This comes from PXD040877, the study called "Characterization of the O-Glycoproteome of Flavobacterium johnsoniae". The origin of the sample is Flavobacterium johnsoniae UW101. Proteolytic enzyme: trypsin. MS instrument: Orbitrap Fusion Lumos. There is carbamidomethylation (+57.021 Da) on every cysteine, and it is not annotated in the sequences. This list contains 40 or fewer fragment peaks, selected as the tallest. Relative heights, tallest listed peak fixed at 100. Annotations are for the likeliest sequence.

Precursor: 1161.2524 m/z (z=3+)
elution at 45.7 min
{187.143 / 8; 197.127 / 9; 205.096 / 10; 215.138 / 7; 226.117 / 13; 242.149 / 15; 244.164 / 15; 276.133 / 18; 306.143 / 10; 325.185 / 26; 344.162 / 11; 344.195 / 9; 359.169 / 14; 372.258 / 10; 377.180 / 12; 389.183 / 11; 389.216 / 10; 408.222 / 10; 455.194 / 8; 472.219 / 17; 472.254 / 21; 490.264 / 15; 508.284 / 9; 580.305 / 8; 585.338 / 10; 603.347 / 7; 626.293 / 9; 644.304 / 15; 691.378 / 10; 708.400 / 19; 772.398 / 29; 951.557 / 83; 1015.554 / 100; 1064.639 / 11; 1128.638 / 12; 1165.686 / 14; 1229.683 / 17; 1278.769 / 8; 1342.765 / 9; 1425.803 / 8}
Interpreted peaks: 244.164 y2+; 372.258 y3+; 691.378 y6+; 1015.554 y9+; 508.284 y9++; 1128.638 y10+; 1229.683 y11+; 1342.765 y12+; 215.138 b2+; 490.264 b5+; 603.347 b6+; 951.557 y9-CH4SO+; 1064.639 y10-CH4SO+; 1165.686 y11-CH4SO+; 1278.769 y12-CH4SO+; 1425.803 y13-CH4SO+; 197.127 b2-H2O+; 344.195 b3-H2O+; 472.254 b5-H2O+; 585.338 b6-H2O+; 187.143 a2+; 205.096 FG internal; 226.117 PQ internal; 242.149 LQ internal; 276.133 FGA internal; 306.143 TFG internal; 325.185 PQV internal; 377.180 TFGA internal; 389.183 LQM[+15.9949] internal; 389.216 FGAL internal; 472.219 PQVM[+15.9949] internal; 644.304 PQVM[+15.9949]TA internal
Ranking: {"LTFGALFDGQEGSDEAILQM[+15.9949]LTIPQVM[+15.9949]TAKPK": 0.90}
Modifications: oxidation on M20 and oxidation on M27; Calculated monoisotopic mass: 3480.7520 Da; Error: -4.8 ppm; Intensity explained: 84%; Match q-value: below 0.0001; Protein's organism: Flavobacterium johnsoniae; Precursor neutral mass: 3480.735 Da